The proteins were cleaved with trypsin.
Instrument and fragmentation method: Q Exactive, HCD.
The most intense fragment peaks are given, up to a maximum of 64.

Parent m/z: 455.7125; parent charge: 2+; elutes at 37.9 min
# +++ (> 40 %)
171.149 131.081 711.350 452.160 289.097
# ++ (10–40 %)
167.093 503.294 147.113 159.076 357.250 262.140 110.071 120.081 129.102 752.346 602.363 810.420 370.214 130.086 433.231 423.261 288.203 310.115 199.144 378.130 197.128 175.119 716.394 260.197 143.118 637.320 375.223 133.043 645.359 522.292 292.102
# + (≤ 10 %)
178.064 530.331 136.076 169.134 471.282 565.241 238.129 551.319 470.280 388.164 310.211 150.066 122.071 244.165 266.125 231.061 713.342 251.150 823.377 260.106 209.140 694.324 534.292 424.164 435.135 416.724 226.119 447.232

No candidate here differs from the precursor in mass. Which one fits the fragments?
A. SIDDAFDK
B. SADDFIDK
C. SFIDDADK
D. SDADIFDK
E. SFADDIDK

Answer: B

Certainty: high
Assigned peaks:
120.081: immonium F
129.102: y1-H2O
130.086: y1-NH3
131.081: a2
147.113: y1
159.076: b2
262.140: y2
375.223: y3
378.130: int. DDF
522.292: y4
637.320: y5
752.346: y6
823.377: y7